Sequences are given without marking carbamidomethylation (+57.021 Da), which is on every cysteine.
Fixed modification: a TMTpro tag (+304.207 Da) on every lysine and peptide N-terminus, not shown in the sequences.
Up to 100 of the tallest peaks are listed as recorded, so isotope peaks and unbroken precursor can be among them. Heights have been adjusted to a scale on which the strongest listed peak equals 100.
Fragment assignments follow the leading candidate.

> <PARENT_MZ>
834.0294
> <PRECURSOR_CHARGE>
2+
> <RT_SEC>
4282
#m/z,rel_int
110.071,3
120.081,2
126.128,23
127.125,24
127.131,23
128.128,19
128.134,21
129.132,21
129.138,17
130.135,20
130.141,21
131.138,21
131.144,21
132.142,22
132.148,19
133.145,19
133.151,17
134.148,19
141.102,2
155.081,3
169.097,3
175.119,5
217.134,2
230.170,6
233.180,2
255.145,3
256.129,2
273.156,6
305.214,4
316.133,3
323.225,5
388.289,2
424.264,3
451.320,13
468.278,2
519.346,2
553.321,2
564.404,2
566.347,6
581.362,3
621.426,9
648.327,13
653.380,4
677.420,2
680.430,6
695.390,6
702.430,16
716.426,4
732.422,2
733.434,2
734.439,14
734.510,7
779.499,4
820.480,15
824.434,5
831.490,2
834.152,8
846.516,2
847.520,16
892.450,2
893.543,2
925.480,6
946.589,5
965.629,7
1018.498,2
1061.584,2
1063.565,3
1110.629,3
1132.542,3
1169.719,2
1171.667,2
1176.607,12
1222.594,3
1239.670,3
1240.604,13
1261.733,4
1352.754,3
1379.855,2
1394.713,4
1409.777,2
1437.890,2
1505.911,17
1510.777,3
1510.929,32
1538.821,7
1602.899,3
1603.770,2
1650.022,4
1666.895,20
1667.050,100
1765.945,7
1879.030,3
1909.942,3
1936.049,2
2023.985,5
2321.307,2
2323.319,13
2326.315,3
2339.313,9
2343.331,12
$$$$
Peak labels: y1 = 175.119; y6 = 702.430; b3 = 965.629; b5 = 1169.719; b7 = 1379.855; precursor = 1667.050; imm F = 120.081; cleaved tag = 305.214; reporter = 126.128; reporter = 127.125; reporter = 127.131; reporter = 128.128; reporter = 128.134; reporter = 129.132; reporter = 129.138; reporter = 130.135; reporter = 130.141; reporter = 131.138; reporter = 131.144; reporter = 132.142; reporter = 132.148; reporter = 133.145; reporter = 133.151; reporter = 134.148
Candidate: KLDGFPLLR
Certainty: 0.90
Close rivals: none
Mods: only the fixed ones
Precursor neutral mass: 1666.044 Da

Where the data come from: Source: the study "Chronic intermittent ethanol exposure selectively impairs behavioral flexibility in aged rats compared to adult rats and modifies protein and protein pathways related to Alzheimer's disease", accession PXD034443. The sample was taken from Rattus norvegicus. Cleavage enzyme: trypsin. The experiment used Q Exactive HF as its mass spectrometer.